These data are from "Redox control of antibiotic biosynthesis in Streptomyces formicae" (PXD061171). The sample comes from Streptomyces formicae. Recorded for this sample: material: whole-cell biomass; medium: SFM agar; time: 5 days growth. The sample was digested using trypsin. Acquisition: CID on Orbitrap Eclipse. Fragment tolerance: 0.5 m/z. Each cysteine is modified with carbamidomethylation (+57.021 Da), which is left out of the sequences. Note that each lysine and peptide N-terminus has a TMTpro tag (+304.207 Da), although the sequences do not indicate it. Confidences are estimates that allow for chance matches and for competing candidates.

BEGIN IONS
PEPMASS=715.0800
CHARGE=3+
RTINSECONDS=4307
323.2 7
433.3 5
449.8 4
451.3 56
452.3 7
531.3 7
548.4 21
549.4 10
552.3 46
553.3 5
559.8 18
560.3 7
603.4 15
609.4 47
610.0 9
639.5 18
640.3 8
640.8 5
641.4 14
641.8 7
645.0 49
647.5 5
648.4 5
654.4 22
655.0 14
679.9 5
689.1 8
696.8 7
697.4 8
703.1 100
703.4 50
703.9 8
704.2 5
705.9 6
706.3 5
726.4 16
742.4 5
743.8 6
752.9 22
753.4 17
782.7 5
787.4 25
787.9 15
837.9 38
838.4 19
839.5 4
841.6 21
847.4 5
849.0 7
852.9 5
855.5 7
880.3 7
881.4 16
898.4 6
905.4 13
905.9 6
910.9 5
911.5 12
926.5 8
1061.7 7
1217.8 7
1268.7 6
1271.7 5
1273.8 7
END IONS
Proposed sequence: QPVLVGYGVAESSTK [99%]
Molecular formula: C84[13C]14H161N19[15N]4O29
Backbone bonds with an ion: 11 of 14
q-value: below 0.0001
Precursor neutral mass: 2142.218 Da
Identified fragments:
451.3	y1
645.0	b10(2+)
609.4	b9(2+)
552.3	y2
837.9	b14-H2O(2+)
787.4	b13-H2O(2+)
752.9	b12(2+)
841.6	b5
559.8	b8(2+)
639.5	y3
726.4	y4
640.3	y3+i
926.5	y6
452.3	y1+i
855.5	y5
1061.7	b7
1217.8	b9
531.3	b7(2+)
898.4	b6
553.3	y2+i
742.4	b4